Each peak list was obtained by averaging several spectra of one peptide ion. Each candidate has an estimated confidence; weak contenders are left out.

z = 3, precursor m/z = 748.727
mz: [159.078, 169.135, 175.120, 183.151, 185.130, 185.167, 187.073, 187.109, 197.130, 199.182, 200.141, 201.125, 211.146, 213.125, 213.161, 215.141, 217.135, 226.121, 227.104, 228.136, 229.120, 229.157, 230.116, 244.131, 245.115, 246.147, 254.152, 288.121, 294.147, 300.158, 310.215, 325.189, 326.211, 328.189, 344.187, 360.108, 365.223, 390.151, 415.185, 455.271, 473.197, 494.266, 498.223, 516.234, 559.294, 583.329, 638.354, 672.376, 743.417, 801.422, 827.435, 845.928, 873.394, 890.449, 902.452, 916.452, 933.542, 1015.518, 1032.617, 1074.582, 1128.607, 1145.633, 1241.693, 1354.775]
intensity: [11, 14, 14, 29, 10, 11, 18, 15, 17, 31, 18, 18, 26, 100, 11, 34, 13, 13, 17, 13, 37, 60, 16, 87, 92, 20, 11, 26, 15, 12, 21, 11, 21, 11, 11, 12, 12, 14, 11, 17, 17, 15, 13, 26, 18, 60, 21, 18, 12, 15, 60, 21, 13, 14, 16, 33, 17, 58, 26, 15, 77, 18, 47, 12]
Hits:
#1 LKDMALEDVLIITGELDENL - 90%
Matched intensity: 28% | Backbone bonds with an ion: 9 of 19 | Source protein: Large ribosomal subunit protein uL4 (rplD, P60723) | Position in protein: 138-157 | Taxon: Escherichia coli | Residues whose order the peaks leave open: L1-A5, T13-E18, N19-L20
Explained peaks: y2-H2O at 228.136; y2-NH3 at 229.120; y2 at 246.147; TGE internal at 288.121; GEL internal at 300.158; DVL internal at 328.189; GELD internal at 415.185; y4-NH3 at 473.197; b5 at 559.294; b6 at 672.376; b7 at 801.422; y8-NH3 at 873.394; b8 at 916.452; b9 at 1015.518; b10 at 1128.607; b11 at 1241.693; b12 at 1354.775

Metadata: This sample is of Escherichia coli origin. Fragmentation | HCD.